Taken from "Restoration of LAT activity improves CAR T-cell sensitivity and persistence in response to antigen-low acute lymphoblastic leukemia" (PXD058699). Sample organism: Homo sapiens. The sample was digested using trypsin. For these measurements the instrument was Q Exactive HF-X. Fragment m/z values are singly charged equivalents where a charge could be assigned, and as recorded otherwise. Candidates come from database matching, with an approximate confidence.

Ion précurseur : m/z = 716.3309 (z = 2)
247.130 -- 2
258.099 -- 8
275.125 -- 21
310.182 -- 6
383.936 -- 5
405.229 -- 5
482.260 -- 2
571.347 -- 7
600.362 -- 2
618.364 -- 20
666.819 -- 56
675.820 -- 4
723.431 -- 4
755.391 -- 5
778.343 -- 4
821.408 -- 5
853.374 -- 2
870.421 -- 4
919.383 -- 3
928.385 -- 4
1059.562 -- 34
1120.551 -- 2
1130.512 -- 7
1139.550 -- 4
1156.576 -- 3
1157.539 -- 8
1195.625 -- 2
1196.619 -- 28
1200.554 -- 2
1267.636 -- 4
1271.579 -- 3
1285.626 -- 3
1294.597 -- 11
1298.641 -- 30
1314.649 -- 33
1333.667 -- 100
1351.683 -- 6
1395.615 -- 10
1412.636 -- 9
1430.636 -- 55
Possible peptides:
  HHGK(+4)DS(ph)DK(+4)EER(+6)	confident
Modifications: a SILAC label on K4, phosphorylation on S6, a SILAC label on K8 and a heavy SILAC label on R11 | Elemental formula: C47[13C]6H77[2H]8N20O24P | Calculated monoisotopic mass: 1430.6487 Da | Precursor error: -1.0 ppm | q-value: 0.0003 | Precursor neutral mass: 1430.647 Da
Fragment matches:
247.130 -- 2 (a2+)
258.099 -- 8 (n/a)
275.125 -- 21 (b2+)
310.182 -- 6 (y2+)
383.936 -- 5 (n/a)
405.229 -- 5 (n/a)
482.260 -- 2 (n/a)
571.347 -- 7 (y4+)
600.362 -- 2 (n/a)
618.364 -- 20 (n/a)
666.819 -- 56 (n/a)
675.820 -- 4 (n/a)
723.431 -- 4 (n/a)
755.391 -- 5 (y6-H3PO4+)
778.343 -- 4 (n/a)
821.408 -- 5 (n/a)
853.374 -- 2 (y6+)
870.421 -- 4 (y7-H3PO4+)
919.383 -- 3 (n/a)
928.385 -- 4 (n/a)
1059.562 -- 34 (y9-H3PO4+)
1120.551 -- 2 (n/a)
1130.512 -- 7 (n/a)
1139.550 -- 4 (n/a)
1156.576 -- 3 (n/a)
1157.539 -- 8 (y9+)
1195.625 -- 2 (n/a)
1196.619 -- 28 (y10-H3PO4+)
1200.554 -- 2 (n/a)
1267.636 -- 4 (n/a)
1271.579 -- 3 (n/a)
1285.626 -- 3 (n/a)
1294.597 -- 11 (y10+)
1298.641 -- 30 (n/a)
1314.649 -- 33 (n/a)
1333.667 -- 100 (n/a)
1351.683 -- 6 (n/a)
1395.615 -- 10 (n/a)
1412.636 -- 9 (n/a)
1430.636 -- 55 (n/a)